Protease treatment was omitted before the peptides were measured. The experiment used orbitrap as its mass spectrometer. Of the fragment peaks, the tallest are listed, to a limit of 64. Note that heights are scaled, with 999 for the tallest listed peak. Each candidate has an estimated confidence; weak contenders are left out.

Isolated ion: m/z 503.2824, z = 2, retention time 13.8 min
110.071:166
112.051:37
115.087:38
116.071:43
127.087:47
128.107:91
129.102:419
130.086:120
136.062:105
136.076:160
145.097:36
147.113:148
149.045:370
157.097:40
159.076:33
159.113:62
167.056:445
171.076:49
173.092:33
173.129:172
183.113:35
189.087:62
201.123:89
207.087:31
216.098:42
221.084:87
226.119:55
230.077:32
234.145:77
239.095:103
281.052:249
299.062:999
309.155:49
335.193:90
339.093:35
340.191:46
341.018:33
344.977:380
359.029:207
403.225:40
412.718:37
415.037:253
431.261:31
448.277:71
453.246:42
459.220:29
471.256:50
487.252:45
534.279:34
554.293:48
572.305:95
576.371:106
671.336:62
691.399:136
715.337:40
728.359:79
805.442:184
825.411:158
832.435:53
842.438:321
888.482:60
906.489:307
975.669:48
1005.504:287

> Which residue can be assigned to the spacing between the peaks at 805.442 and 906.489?
The interval measures 101.047 and matches threonine (T), residue mass 101.048.

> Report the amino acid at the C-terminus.
Lysine, symbol K.

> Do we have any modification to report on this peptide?
No, none.

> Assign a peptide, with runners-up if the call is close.
VTNDKLTSK
Posterior probability: 99%

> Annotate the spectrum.
129.102: y1-H2O; 906.489: y8; 805.442: y7; 173.129: a2; 147.113: y1; 691.399: y6; 130.086: y1-NH3; 576.371: y5; 335.193: y3; 201.123: b2; 234.145: y2; 448.277: y4; 888.482: y8-H2O; 471.256: internal NDKL; 403.225: y7++; 183.113: b2-H2O; 459.220: internal TNDK

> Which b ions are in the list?
b2.

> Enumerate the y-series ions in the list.
y1, y2, y3, y4, y5, y6, y7 and y8.

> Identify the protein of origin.
Sp110 nuclear body protein (SP110, Q9HB58), residues 195 to 203.

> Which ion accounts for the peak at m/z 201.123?
Ion: b2. m/z: 201.123. Corresponds to the first 2 residues (VT), charge 1+.